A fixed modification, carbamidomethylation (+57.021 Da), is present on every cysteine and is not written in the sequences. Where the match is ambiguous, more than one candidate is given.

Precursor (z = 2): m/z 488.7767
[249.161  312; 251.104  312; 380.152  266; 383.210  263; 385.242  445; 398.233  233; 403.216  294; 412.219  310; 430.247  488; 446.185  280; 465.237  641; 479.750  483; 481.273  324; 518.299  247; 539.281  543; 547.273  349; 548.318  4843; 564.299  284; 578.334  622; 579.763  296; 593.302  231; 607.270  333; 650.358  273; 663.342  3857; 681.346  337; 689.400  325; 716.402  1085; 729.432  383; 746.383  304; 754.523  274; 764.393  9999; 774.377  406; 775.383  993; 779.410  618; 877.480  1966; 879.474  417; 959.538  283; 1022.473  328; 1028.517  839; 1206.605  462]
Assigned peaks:
548.318: y4
663.342: y5 +D
764.393: y6 +T
877.480: y7 +L
746.383: y6-H2O
Candidate: VLTDYLPR (prob. 0.98)
PTMs: none
Chemical formula: C45H73N11O13
Theoretical neutral mass: 975.5389 Da
Backbone bonds with an ion: 4 of 7
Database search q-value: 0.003
Neutral mass: 975.539 Da
Order not fixed by the main ion series: Y5-R8

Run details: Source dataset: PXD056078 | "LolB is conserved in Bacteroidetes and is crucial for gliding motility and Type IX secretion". Derived from Flavobacterium johnsoniae. Proteolysis was carried out with trypsin. The spectra were recorded on timsTOF Pro.